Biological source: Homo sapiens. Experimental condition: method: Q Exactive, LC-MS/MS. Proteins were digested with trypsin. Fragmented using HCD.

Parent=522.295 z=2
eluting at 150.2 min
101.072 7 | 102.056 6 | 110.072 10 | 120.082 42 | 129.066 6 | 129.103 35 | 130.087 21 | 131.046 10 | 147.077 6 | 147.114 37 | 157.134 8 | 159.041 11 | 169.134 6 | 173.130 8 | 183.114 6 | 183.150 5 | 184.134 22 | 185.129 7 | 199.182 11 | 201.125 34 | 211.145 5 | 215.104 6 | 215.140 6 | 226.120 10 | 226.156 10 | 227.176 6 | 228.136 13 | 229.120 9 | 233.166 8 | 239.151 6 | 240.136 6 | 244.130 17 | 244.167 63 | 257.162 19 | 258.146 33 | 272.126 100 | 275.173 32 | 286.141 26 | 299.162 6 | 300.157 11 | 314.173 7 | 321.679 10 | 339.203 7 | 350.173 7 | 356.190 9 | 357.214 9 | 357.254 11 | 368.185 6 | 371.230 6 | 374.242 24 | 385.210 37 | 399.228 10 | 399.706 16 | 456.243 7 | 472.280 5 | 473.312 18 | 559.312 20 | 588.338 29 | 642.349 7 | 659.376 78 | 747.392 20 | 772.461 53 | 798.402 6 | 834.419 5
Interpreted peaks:
  147.11 y1
  275.17 y2
  374.24 y3
  473.31 y4
  588.34 y5
  659.38 y6
  772.46 y7
  159.04 b1
  272.13 b2
  385.21 b3
  129.10 y1-H2O
  130.09 y1-NH3
  257.16 y2-H2O
  258.15 y2-NH3
  642.35 y6-NH3
  321.68 y6-NH3^2
  131.05 a1
  244.13 a2
  357.21 a3
  157.13 internal LA-CO
  185.13 internal LA
  199.18 internal IL-CO
  215.10 internal DV
  227.18 internal IL
  228.14 internal VQ
  286.14 internal ADV
  300.16 internal LAD
  314.17 internal DVV
  399.23 internal LADV
  101.07 imm(Q)
Rank 1: [+43.0058]-DILADVVQK
Certainty: 0.99
Modified residues: carbamylation on the N-terminus
Calculated monoisotopic mass: 1042.5659 Da
Cleavages seen: 8 of 8
Source protein: Aldehyde oxidase (AOX1, Q06278)
Residues: 317-325